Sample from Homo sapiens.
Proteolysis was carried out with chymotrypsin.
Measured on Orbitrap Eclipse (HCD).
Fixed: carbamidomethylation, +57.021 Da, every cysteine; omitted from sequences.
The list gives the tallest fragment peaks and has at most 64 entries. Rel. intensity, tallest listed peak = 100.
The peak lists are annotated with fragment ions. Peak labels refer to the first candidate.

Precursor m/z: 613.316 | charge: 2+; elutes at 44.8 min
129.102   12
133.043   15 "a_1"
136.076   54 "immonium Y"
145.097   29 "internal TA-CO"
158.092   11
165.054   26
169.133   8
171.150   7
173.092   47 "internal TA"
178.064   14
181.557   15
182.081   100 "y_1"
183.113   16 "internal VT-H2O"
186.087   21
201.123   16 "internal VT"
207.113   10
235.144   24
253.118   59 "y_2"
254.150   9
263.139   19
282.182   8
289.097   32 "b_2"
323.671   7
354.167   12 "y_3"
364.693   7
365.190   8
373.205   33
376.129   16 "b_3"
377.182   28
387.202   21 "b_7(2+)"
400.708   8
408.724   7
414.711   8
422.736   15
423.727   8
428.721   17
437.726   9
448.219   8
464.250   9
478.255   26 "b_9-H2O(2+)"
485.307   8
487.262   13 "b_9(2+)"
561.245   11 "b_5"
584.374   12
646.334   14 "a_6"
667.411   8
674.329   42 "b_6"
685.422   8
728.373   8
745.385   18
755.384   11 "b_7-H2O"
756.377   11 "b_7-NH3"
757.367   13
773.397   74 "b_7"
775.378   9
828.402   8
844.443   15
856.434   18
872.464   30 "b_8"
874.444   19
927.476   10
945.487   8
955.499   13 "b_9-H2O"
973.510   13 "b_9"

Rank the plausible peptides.
CQSKGIVVTAY
Match confidence: very high
Alternative assignments: n/a

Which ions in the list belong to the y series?
y1, y2 and y3.

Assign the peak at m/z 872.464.
The signal at m/z 872.464 corresponds to b_8, namely the first 8 residues (CQSKGIVV), charge 1+.